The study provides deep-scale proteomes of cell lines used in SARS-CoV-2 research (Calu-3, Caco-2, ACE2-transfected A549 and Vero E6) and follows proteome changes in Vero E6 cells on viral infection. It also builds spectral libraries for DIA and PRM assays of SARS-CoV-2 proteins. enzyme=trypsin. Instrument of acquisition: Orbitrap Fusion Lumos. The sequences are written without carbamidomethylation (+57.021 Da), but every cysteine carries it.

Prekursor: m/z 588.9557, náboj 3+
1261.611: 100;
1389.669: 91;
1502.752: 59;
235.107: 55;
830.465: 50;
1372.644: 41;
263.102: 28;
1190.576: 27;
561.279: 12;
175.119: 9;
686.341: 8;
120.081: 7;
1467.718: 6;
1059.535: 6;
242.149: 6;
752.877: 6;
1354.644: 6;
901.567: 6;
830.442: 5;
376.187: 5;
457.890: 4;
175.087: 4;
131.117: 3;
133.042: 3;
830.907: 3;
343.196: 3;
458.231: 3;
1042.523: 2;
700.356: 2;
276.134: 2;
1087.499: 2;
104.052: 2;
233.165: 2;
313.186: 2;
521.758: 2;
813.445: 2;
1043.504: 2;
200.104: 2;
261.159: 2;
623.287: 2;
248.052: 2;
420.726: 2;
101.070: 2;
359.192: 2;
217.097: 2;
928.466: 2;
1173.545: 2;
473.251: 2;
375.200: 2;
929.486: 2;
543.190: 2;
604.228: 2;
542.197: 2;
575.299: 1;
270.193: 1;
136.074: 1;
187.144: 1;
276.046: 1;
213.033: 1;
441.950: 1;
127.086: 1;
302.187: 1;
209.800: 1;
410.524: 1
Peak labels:
175.119: y1+
561.279: y5+
359.192: y6++
830.465: y7+
473.251: y8++
1059.535: y9+
1190.576: y10+
1261.611: y11+
1389.669: y12+
1502.752: y13+
263.102: b2+
376.187: b3+
700.356: y6-NH3+
813.445: y7-NH3+
928.466: y8-NH3+
521.758: y9-NH3++
1173.545: y10-NH3+
1372.644: y12-NH3+
235.107: a2+
200.104: internal-QA
233.165: internal-FL-CO
242.149: internal-LQ
261.159: internal-FL
270.193: internal-IR
313.186: internal-LQA
101.070: imm. Q
104.052: imm. M
120.081: imm. F
Sequence: DFLQAMNDIRPSAMR (99%)
Elemental formula: C74H121N23O23S2
Monoisotopic mass: 1763.8447 Da
Explained intensity: 85%
Cleavages seen: 10 of 14
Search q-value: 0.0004
Precursor neutral mass: 1763.845 Da
Order not shown by the fragments: D1-F2, P11-M14